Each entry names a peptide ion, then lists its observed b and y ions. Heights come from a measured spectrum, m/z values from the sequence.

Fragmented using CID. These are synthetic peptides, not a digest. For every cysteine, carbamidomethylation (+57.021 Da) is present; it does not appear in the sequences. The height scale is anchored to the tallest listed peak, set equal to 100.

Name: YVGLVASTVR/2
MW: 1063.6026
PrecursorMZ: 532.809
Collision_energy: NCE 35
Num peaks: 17
175.119 5 y1+
263.139 22 b2+
274.187 3 y2+
320.160 11 b3+
375.235 7 y3+
401.743 4 y8++
433.245 33 b4+
451.277 2 y9++
462.267 20 y4+
603.350 12 b6+
632.373 64 y6+
690.382 4 b7+
745.457 4 y7+
791.430 1 b8+
802.478 100 y8+
890.498 3 b9+
901.547 1 y9+

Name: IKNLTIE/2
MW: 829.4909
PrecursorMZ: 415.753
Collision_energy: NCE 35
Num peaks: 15
148.060 48 y1+
235.160 10 b4++
242.186 23 b2+
261.145 37 y2+
285.684 2 b5++
342.226 10 b6++
356.229 19 b3+
359.211 20 y6++
362.192 28 y3+
469.313 29 b4+
475.276 2 y4+
570.361 33 b5+
589.319 35 y5+
683.445 100 b6+
717.414 35 y6+

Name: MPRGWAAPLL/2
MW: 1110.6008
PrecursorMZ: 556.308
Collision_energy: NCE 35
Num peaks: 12
245.186 3 y2+
342.239 59 y3+
385.202 1 b3+
385.692 1 b7++
413.276 9 y4+
434.218 33 b8++
484.313 1 y5+
490.787 58 y9++
628.302 3 b5+
699.340 11 b6+
770.377 100 b7+
980.513 5 b9+

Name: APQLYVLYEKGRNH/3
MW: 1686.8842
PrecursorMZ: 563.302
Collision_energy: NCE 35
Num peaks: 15
169.097 2 b2+
297.156 4 b3+
410.240 7 b4+
452.225 11 y7++
483.242 5 y4+
508.767 11 y8++
611.337 2 y5+
631.843 4 b11++
639.833 35 y10++
696.375 44 y11++
740.380 2 y6+
760.404 100 y12++
766.915 2 b13++
785.456 4 b7+
808.931 5 y13++

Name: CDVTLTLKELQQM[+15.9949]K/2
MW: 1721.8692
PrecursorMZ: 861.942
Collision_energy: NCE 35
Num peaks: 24
276.065 11 b2+
375.133 22 b3+
476.181 11 b4+
550.265 11 y4+
589.265 11 b5+
624.355 11 y10++
663.349 33 y5+
674.879 22 y11++
690.313 22 b6+
715.371 33 b12++
724.413 100 y12++
781.927 11 y13++
788.889 11 b13++
792.392 56 y6+
803.397 22 b7+
920.487 78 y7+
1033.571 44 y8+
1060.534 33 b9+
1134.619 78 y9+
1173.618 33 b10+
1247.703 22 y10+
1301.677 33 b11+
1348.750 22 y11+
1429.736 11 b12+

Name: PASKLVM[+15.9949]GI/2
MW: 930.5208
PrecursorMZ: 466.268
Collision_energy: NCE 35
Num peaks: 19
169.097 26 b2+
189.123 10 y2+
256.129 6 b3+
336.159 36 y3+
338.707 4 y6++
372.210 45 b7++
382.223 1 y7++
384.224 13 b4+
400.720 27 b8++
417.741 1 y8++
435.227 72 y4+
497.308 10 b5+
548.311 7 y5+
596.377 41 b6+
676.406 7 y6+
743.412 17 b7+
763.438 100 y7+
800.433 8 b8+
834.475 35 y8+